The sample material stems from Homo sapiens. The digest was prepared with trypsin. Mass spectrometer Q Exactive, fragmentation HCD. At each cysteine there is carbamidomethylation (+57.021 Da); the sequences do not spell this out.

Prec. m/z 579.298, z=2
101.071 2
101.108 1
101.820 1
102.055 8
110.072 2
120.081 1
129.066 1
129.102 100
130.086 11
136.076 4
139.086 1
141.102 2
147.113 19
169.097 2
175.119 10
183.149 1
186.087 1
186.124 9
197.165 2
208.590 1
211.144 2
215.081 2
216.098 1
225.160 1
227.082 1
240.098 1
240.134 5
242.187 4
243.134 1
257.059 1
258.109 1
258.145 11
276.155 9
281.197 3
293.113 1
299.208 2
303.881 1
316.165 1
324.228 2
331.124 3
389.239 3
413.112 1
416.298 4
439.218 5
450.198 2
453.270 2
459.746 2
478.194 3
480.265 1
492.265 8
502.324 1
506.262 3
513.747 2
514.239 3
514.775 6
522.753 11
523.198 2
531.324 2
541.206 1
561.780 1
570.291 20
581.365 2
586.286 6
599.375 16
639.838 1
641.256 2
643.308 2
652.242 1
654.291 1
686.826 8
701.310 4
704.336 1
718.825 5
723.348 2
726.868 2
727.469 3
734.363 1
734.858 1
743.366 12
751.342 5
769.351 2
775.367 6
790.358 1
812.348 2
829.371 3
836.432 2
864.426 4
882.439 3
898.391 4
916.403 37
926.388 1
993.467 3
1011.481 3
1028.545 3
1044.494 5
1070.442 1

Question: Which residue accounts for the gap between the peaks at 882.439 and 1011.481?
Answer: Measured gap 129.042 versus residue mass 129.043: a match to glutamate (E).

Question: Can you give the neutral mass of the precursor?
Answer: 1156.581 Da, i.e. (m/z − 1.00728) × 2.

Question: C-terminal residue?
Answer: K (lysine).

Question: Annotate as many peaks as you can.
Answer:
  147.113 y1 +K
  276.155 y2 +E
  439.218 y3 +Y
  586.286 y4 +F
  701.310 y5 +D
  829.371 y6 +Q
  916.403 y7 +S
  1044.494 y8 +K
  522.753 y8 2+
  242.187 b2 +IK
  882.439 b7
  1011.481 b8 +E
  129.102 y1-H2O
  130.086 y1-NH3
  258.145 y2-H2O
  812.348 y6-NH3
  898.391 y7-H2O
  513.747 y8-H2O 2+
  514.239 y8-NH3 2+
  225.160 b2-NH3
  864.426 b7-H2O
  993.467 b8-H2O
  570.291 prec-H2O 2+
  331.124 int. SQD
  478.194 int. SQDF
  101.071 imm. Q
  101.108 imm. K
  102.055 imm. E
  120.081 imm. F
  136.076 imm. Y

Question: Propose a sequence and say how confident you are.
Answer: IKSQDFYEK (confident, 99%)